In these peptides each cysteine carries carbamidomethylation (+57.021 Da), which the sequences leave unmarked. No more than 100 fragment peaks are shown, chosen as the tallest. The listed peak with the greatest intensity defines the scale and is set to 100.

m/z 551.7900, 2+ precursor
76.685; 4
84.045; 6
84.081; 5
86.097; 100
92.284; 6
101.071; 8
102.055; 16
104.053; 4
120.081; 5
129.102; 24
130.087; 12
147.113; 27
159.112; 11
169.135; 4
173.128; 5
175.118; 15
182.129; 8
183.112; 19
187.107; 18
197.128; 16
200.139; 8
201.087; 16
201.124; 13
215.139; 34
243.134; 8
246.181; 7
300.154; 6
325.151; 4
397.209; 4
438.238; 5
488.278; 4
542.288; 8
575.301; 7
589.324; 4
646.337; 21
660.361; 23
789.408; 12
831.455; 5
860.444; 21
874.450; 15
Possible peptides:
1) ELAEATELAR [0.98]
Molecular formula: C46H79N13O18
Calculated mass: 1101.5666 Da
Matched intensity: 48%
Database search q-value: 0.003
Neutral mass: 1101.565 Da
Stretches of unproven order: E1-L2, E7-A9
Fragment assignments: 175.118 -> y1, 488.278 -> y4, 589.324 -> y5, 660.361 -> y6, 789.408 -> y7, 860.444 -> y8, 243.134 -> b2, 102.055 -> a1, 215.139 -> a2, 201.087 -> int(AE), 84.045 -> imm. E-H2O, 86.097 -> imm. L/I

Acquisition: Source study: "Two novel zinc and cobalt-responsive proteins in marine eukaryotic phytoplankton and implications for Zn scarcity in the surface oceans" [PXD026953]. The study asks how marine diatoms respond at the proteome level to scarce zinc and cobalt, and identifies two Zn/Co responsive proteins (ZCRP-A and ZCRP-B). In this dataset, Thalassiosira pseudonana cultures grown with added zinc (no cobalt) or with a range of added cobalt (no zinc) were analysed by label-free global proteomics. enzyme=trypsin. Source instrument: Q Exactive.